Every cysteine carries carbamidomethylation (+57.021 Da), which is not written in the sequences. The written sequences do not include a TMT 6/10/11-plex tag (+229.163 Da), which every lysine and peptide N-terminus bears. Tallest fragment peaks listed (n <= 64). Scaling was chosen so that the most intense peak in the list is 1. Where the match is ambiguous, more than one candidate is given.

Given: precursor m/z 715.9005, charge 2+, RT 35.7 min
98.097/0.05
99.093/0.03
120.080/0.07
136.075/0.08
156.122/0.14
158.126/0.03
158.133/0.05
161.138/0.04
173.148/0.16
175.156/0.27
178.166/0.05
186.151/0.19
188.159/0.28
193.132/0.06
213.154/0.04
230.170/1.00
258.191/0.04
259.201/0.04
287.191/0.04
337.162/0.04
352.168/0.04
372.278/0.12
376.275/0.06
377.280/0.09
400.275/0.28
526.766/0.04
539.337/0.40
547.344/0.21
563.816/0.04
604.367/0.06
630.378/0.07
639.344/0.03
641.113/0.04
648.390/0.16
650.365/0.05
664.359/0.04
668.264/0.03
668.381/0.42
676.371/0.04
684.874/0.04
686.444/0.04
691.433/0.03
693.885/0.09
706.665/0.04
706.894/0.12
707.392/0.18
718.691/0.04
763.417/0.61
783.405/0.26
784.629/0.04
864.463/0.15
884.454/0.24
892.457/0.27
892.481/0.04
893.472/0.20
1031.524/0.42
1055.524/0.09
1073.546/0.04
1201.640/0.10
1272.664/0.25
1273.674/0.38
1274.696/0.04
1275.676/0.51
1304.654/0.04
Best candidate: GIFTDEYK (99%)
Modifications: only the fixed ones
Molecular formula: C61[13C]8H105N11[15N]2O19
Share of listed intensity explained: 58%
Bonds covered: 7 of 7
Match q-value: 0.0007
Protein match: Ras-related protein Rab-23 (HaLaN_07174, A0A699Z7Z0)
Neutral mass: 1429.786 Da
Ions assigned:
120.080: immonium F
136.075: immonium Y
230.170: cleaved tag
287.191: b_1
372.278: a_2
376.275: y_1
400.275: b_2
539.337: y_2
547.344: b_3
630.378: b_4-H2O
648.390: b_4
650.365: y_3-H2O
668.381: y_3
706.894: precursor-H2O(2+)
707.392: precursor-NH3(2+)
763.417: b_5
783.405: y_4
864.463: a_6
884.454: y_5
892.457: b_6
1031.524: y_6
1055.524: b_7

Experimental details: Conditions of this sample: organism: Haematococcus pluvialis; material: extracellular vesicles from culture medium; treatment: high light (350 µmol/m2/s) and sodium acetate (45 mM) stress; extract: exosome protein extraction kit, tryptic peptides; method: TMT labelling, HPLC fractionation, LC-MS/MS. Proteins were proteolysed with trypsin.